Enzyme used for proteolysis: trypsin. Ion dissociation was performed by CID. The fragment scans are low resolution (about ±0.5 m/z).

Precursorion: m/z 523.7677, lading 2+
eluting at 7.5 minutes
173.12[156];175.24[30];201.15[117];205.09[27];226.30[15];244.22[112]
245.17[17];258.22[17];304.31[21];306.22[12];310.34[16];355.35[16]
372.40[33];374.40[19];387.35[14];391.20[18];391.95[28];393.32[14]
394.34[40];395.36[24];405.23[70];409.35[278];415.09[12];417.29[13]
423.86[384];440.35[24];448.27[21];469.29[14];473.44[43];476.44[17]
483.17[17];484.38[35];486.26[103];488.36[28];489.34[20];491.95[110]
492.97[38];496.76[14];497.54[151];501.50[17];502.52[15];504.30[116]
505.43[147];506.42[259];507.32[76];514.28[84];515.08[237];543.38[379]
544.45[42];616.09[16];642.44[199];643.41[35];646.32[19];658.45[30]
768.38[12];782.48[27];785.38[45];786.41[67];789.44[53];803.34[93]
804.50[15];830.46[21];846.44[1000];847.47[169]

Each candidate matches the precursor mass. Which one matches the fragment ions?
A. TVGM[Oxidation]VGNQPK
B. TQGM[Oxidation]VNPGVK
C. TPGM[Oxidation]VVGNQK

It's A: TVGM[Oxidation]VGNQPK. Matched fragment ions of the b and y series: 15 for A, 3 for B and 3 for C.

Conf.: firm
Peak assignments: 244.22 (y2), 372.40 (y3), 486.26 (y4), 543.38 (y5), 642.44 (y6), 789.44 (y7), 846.44 (y8), 423.86 (y8^2), 473.44 (y9^2), 201.15 (b2), 405.23 (b4), 504.30 (b5), 803.34 (b8), 658.45 (b7-NH3), 785.38 (b8-H2O), 786.41 (b8-NH3), 173.12 (a2), 515.08 (precursor-H2O^2), 544.45 (y5 isotope), 643.41 (y6 isotope), 804.50 (b8 isotope), 847.47 (y8 isotope)